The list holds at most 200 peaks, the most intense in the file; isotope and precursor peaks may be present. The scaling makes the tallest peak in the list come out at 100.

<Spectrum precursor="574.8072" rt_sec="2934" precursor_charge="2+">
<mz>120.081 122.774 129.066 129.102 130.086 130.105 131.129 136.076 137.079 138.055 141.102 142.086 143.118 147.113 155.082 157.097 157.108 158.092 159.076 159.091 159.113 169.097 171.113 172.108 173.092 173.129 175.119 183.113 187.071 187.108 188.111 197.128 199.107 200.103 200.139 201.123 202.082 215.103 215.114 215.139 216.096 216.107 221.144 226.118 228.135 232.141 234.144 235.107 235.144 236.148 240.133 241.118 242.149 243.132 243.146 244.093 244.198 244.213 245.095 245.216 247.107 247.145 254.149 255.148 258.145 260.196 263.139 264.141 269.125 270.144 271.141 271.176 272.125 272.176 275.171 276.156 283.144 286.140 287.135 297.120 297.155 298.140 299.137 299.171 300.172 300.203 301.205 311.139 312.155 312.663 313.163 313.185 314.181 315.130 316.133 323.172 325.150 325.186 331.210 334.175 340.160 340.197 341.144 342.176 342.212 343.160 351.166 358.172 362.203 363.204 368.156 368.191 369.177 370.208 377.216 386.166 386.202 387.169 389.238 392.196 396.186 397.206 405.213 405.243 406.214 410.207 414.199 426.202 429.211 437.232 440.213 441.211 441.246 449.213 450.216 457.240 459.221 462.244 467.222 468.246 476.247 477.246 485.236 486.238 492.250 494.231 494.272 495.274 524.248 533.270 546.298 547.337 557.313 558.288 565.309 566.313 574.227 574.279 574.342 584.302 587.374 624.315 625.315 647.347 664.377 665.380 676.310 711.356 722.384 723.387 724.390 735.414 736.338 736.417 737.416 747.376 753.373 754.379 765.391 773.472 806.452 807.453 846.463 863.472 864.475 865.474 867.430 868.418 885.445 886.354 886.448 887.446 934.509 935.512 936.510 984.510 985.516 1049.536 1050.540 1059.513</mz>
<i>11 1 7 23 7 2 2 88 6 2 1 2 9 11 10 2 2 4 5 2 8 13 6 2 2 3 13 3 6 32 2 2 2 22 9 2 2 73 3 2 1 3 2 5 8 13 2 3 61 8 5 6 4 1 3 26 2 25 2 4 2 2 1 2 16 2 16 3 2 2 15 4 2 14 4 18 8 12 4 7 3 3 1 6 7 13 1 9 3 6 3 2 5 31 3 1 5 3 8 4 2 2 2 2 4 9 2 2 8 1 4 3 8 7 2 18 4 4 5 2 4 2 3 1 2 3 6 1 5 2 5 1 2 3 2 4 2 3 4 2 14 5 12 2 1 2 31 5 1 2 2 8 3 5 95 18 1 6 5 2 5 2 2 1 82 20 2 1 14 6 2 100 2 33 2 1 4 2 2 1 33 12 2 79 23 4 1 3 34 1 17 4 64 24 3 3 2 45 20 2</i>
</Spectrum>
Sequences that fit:
1. VDAGAAVAYVGR (99%)
PTMs: none
Molecular formula: C50H81N15O16
Precursor error: +1.1 ppm
Bond coverage: 11 of 11
From protein: Antigenic protein P1 (EHI_015380, P20302)
Species: Entamoeba histolytica
Ions assigned:
- 129.066: int. AG
- 129.102: int. VG-CO
- 130.105: int. VG-CO M+1
- 136.076: Y immonium
- 137.079: Y immonium M+1
- 143.118: int. AV-CO
- 157.097: int. VG
- 157.108: y1-H2O
- 158.092: y1-NH3
- 159.076: int. DA-CO
- 171.113: int. AV
- 175.119: y1
- 187.071: int. DA
- 187.108: a2
- 188.111: a2 M+1
- 200.103: int. AGA
- 215.103: b2
- 215.114: y2-NH3
- 232.141: y2
- 235.107: int. AY
- 242.149: int. AAV
- 244.093: int. DAG
- 245.095: int. DAG M+1
- 258.145: a3
- 271.141: int. AGAA
- 286.140: b3
- 299.171: int. GAAV
- 313.185: int. AAVA
- 314.181: y3-NH3
- 315.130: int. DAGA
- 316.133: int. DAGA M+1
- 325.150: b4-H2O
- 331.210: y3
- 334.175: int. VAY
- 343.160: b4
- 386.202: a5
- 396.186: b5-H2O
- 405.213: int. AVAY
- 414.199: b5
- 457.240: a6
- 467.222: b6-H2O
- 485.236: b6
- 486.238: b6 M+1
- 494.272: y4
- 495.274: y4 M+1
- 565.309: y5
- 566.313: y5 M+1
- 584.302: b7
- 647.347: y6-NH3
- 664.377: y6
- 665.380: y6 M+1
- 735.414: y7
- 736.417: y7 M+1
- 737.416: y7 M+2
- 806.452: y8
- 807.453: y8 M+1
- 863.472: y9
- 864.475: y9 M+1
- 865.474: y9 M+2
- 934.509: y10
- 935.512: y10 M+1
- 936.510: y10 M+2
- 1049.536: y11
- 1050.540: y11 M+1
Apparently also in the isolation window: YVYFVNSQK (2+), giving y1 147.113, b2 263.139, y2 275.171, y3 362.203, b3 426.202, y4 476.247, y6 722.384, y7 885.445, y8 984.510

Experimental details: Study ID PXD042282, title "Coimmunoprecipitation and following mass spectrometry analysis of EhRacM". The sample analysed here came from Entamoeba histolytica HM-1:IMSS. Protein cleavage by trypsin. Acquisition was done on Orbitrap Fusion Lumos.